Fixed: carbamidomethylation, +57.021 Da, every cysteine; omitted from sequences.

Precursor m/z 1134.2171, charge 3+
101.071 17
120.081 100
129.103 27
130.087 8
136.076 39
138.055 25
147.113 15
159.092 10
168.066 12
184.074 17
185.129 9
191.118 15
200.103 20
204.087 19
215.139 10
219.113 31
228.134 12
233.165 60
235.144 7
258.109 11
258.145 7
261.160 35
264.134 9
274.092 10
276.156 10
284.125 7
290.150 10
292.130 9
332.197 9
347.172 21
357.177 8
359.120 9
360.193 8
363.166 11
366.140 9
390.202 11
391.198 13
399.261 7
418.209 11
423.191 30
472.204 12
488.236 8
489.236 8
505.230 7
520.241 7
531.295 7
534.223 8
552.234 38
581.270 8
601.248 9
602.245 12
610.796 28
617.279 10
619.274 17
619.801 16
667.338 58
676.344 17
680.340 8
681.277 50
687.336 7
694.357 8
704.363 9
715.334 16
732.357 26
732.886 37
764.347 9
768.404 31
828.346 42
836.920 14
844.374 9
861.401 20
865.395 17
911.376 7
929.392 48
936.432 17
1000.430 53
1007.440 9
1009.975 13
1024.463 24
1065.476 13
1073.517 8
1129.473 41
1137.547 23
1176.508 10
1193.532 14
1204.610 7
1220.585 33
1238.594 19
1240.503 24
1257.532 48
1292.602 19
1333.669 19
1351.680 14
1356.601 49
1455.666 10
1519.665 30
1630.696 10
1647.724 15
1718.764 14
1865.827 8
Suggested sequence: FIEDNIEYITIIAFAQYVQEATFEEM[Oxidation]EK
Confidence: high
Modifications: oxidation on M26
Calculated mass: 3399.6108 Da
Mass error: +5.5 ppm
Matched intensity: 78%
Order taken from the database: F1-I2, I12-A13
Assigned peaks:
imm. F 120.08
a2+ 233.17
y8+ 1000.43
y5+ 681.28
y11+ 1356.60
y7+ 929.39
y10+ 1257.53
y6+ 828.35
y9+ 1129.47
imm. Y 136.08
y4+ 552.23
b2+ 261.16
b10-H2O+ 1220.59
AF internal 219.11
y12+ 1519.67
y3+ 423.19
y1-H2O+ 129.10
b6+ 732.36
b8+ 1024.46
y10-NH3+ 1240.50
b9+ 1137.55
FAQ internal 347.17
b7+ 861.40
AQ internal 200.10
b11-H2O+ 1333.67
y11-CH4SO+ 1292.60
b10+ 1238.59
b5+ 619.27
y8-CH4SO+ 936.43
y7-CH4SO+ 865.40
imm. Q 101.07
b6-NH3+ 715.33
AF-CO internal 191.12
y1+ 147.11
y13+ 1647.72
y14+ 1718.76
y10-CH4SO+ 1193.53
b11+ 1351.68
y9-CH4SO+ 1065.48
QYV internal 391.20
b5-NH3+ 602.25
NI internal 228.13
IEDN internal 472.20
b3+ 390.20
AQY internal 363.17
QE internal 258.11
AFAQ internal 418.21
y12-CH4SO+ 1455.67
y5-CH4SO+ 617.28
AFA internal 290.15
IT internal 215.14
y13-NH3+ 1630.70
y2+ 276.16
QY-CO internal 264.13
y6-CH4SO+ 764.35
EDN internal 359.12
b8-NH3+ 1007.44
QY internal 292.13
a6+ 704.36
IAF internal 332.20
b7-NH3+ 844.37
IA internal 185.13
y1-NH3+ 130.09
NIE internal 357.18
y15+ 1865.83
y18-NH3++ 1073.52
y4-CH4SO+ 488.24
y4-H2O+ 534.22
b4+ 505.23
TIIA internal 399.26
y2-H2O+ 258.15
y7-H2O+ 911.38
NIEY internal 520.24

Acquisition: The sample comes from Homo sapiens. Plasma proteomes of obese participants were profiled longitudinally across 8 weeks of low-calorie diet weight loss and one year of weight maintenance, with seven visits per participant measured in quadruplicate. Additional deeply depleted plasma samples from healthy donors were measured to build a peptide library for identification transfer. The proteins underwent trypsin digestion. These are HCD spectra.